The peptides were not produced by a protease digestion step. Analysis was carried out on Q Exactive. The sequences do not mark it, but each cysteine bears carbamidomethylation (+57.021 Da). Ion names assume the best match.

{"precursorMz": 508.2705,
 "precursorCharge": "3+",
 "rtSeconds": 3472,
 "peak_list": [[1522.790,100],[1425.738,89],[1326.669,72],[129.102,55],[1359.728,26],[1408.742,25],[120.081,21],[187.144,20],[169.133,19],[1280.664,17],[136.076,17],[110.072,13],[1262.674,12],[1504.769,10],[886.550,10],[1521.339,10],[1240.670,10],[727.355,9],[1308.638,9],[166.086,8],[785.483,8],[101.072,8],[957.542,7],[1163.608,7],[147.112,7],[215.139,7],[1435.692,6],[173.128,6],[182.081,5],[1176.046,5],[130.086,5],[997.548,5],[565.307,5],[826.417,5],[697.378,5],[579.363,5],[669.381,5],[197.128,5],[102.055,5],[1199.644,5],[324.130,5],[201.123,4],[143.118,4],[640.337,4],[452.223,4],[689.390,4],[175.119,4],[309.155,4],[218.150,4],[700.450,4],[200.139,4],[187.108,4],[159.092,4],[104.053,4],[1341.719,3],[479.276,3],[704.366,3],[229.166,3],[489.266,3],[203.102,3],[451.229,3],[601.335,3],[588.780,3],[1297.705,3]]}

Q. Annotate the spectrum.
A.
mz,ion
182.081,y1 +Y
727.355,y5
826.417,y6 +V
1326.669,y10
1425.738,y11 +V
197.128,b2 +PV
697.378,b6
1240.670,b10
1341.719,b11 +T
704.366,y11-H2O++
169.133,a2
669.381,a6
1522.790,parent
136.076,Imm-Y
159.092,Imm-W

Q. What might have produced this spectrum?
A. PVARSWVCRKTY
How sure: firm, 99%

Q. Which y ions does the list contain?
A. y1, y5, y6, y10 and y11.